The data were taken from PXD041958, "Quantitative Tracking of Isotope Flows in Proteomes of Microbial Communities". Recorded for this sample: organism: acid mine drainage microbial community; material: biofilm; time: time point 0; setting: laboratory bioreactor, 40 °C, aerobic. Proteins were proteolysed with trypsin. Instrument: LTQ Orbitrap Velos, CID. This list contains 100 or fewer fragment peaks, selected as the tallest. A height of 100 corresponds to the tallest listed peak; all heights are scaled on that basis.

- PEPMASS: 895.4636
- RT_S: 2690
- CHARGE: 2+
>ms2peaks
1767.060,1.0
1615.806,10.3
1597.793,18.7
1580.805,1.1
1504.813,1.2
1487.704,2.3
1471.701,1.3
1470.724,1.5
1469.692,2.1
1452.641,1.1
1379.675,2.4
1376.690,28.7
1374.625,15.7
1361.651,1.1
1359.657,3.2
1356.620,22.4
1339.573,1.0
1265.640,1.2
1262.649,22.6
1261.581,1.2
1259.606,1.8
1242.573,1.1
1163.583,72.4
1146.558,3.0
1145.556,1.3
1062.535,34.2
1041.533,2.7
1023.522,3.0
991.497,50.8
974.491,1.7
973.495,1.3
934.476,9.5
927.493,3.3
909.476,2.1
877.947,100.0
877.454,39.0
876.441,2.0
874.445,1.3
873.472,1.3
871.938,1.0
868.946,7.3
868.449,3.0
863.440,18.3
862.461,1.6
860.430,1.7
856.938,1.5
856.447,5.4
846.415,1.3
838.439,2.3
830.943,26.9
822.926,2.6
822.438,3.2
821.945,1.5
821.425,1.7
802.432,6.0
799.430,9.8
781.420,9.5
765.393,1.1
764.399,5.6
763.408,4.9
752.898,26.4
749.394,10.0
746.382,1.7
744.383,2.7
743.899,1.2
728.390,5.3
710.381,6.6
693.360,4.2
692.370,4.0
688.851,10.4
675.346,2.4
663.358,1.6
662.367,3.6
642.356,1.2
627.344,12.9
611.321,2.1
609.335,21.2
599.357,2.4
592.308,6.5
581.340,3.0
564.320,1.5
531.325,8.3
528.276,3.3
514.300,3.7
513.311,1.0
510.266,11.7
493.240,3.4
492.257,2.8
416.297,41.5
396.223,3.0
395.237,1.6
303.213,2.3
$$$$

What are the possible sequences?
EGVKNVTAGANSMDIKR - confident

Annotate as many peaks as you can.
303.213 y2, 396.223 b4-H2O, 416.297 y3, 510.266 b5-H2O, 513.311 y4-H2O, 514.300 y4-NH3, 528.276 b5, 531.325 y4, 609.335 b6-H2O, 627.344 b6, 662.367 y5, 688.851 y13^2, 710.381 b7-H2O, 728.390 b7, 743.899 y14-H2O^2, 744.383 y14-NH3^2, 749.394 y6, 752.898 y14^2, 781.420 b8-H2O, 799.430 b8, 802.432 y15^2, 821.945 y16-H2O^2, 822.438 y16-NH3^2, 830.943 y16^2, 838.439 b9-H2O, 846.415 y7-NH3, 856.447 b9, 863.440 y7, 909.476 b10-H2O, 927.493 b10, 934.476 y8, 973.495 y9-H2O, 991.497 y9, 1023.522 b11-H2O, 1041.533 b11, 1062.535 y10, 1146.558 y11-NH3, 1163.583 y11, 1242.573 b13-NH3, 1259.606 b13, 1262.649 y12, 1356.620 b14-H2O, 1359.657 y13-NH3, 1374.625 b14, 1376.690 y13, 1469.692 b15-H2O, 1487.704 b15, 1597.793 b16-H2O, 1615.806 b16